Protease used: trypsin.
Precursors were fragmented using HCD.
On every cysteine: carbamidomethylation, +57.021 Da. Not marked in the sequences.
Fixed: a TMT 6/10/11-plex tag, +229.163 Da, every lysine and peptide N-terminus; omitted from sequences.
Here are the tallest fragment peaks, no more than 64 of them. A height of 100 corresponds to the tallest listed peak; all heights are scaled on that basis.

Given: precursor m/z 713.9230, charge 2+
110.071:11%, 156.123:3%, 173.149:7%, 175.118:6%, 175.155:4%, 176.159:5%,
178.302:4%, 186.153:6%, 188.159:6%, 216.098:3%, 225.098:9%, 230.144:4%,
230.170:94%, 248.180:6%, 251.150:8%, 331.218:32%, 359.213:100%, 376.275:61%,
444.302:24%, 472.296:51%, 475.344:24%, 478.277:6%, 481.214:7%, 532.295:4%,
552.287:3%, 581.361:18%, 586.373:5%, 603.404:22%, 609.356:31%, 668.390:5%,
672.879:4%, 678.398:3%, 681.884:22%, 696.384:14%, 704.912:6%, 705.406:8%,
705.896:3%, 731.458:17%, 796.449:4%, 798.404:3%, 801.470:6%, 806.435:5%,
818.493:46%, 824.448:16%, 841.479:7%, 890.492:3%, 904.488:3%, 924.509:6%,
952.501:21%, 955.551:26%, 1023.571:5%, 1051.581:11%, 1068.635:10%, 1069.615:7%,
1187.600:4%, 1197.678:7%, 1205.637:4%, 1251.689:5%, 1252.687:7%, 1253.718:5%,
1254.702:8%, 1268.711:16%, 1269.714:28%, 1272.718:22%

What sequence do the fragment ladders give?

Precursor m/z = 713.9230, charge = 2+, neutral mass = 1425.831 Da.

y series (read from the C-terminus; start 19.018, water plus a proton):
y1 376.275: +357.257 = K(+229.16)
y2 475.344: +99.069 = V
y3 603.404: +128.060 = Q
y4 731.458: +128.054 = Q
y5 818.493: +87.035 = S
y6 955.551: +137.058 = H
y7 1068.635: +113.084 = L/I
The whole peptide (MH+) lies 358.20 above the last y ion, matching E with the terminal +229.16

b ions in order from the N-terminus, measured from a proton (1.007):
b1 359.213: +358.206 = E with the terminal +229.16
b2 472.296: +113.083 = L/I
b3 609.356: +137.060 = H
b4 696.384: +87.028 = S
b5 824.448: +128.064 = Q
b6 952.501: +128.053 = Q
b7 1051.581: +99.080 = V
Step from the final b ion to the whole peptide (MH+ - H2O): 357.25 = K(+229.16)

So the match is EIHSQQVK, and its mass works out to 1425.835 Da. The steps do not tell L from I, so the letters chosen there are not shown by the ladders.

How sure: near certain
Fragment annotation: 359.21 -> b1; 230.17 -> cleaved tag; 376.28 -> y1; 472.30 -> b2; 818.49 -> y5; 331.22 -> a1; 609.36 -> b3; 955.55 -> y6; 475.34 -> y2; 444.30 -> a2; 603.40 -> y3; 952.50 -> b6; 581.36 -> a3; 731.46 -> y4; 824.45 -> b5; 696.38 -> b4; 110.07 -> imm H; 1051.58 -> b7; 1068.64 -> y7; 225.10 -> internal HS; 251.15 -> internal IH; 705.41 -> parent-17^2; 481.21 -> internal HSQQ; 924.51 -> a6; 478.28 -> y6^2; 704.91 -> parent-18^2; 801.47 -> y5-17; 806.44 -> b5-18; 668.39 -> a4; 1023.57 -> a7; 586.37 -> y3-17; 796.45 -> a5; 216.10 -> internal SQ